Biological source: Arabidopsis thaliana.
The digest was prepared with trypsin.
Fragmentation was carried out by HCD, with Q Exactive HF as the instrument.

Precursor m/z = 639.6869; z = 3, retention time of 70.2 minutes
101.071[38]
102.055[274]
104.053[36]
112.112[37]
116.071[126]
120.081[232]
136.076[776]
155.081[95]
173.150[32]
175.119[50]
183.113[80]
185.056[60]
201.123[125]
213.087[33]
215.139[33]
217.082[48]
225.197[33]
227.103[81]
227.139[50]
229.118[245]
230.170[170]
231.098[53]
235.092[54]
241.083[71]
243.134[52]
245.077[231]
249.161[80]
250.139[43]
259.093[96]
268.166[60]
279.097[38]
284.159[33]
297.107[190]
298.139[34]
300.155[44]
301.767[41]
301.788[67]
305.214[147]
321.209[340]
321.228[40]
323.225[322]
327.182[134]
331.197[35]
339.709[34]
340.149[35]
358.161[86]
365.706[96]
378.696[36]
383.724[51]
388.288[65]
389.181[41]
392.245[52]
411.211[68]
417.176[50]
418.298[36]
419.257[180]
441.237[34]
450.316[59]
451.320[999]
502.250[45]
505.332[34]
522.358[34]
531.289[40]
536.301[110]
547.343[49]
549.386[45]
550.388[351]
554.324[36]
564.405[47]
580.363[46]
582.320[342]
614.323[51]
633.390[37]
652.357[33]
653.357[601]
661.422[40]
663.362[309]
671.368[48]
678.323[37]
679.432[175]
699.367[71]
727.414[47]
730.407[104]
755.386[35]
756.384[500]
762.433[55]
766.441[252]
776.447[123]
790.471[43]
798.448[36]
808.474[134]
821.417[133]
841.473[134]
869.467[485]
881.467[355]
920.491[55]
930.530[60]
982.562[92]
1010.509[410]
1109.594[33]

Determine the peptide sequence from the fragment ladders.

Precursor m/z 639.6869 at 3+ works out to 1916.039 Da neutral mass.

The y series is read from the C-terminus and starts from water plus a proton (19.018):
y1 451.320: +432.302 = K(+304.21)
y2 550.388: +99.068 = V
y3 679.432: +129.044 = E
y4 808.474: +129.042 = E
Last y -> MH+ (whole peptide): 1108.57 = a stretch of undetermined residues

b ladder, starting at 1.007 for a proton, read from the N-terminus:
b1 419.257: +418.250 = N with the terminal +304.21
b2 582.320: +163.063 = Y
b3 653.357: +71.037 = A
b4 766.441: +113.084 = L/I
b5 881.467: +115.026 = D
b6 1010.509: +129.042 = E

Between the cleavages of b 1010.509 and y 808.474, by the precursor mass: 99.07 = V

The match is the peptide [TMTpro]-NYALDEVEEVK[TMTpro]. Its calculated mass is 1916.039 Da. The masses do not tell L from I, so that choice is not read from the ladders.

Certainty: 0.99
Interpreted peaks: 102.055 E immonium, 136.076 Y immonium, 300.155 int. ALD, 305.214 tag ion, 340.149 int. LDE-H2O, 358.161 int. LDE, 419.257 b1+, 451.320 y1+, 550.388 y2+, 554.324 a2+, 582.320 b2+, 653.357 b3+, 661.422 y3-H2O+, 679.432 y3+, 766.441 b4+, 808.474 y4+, 881.467 b5+, 1010.509 b6+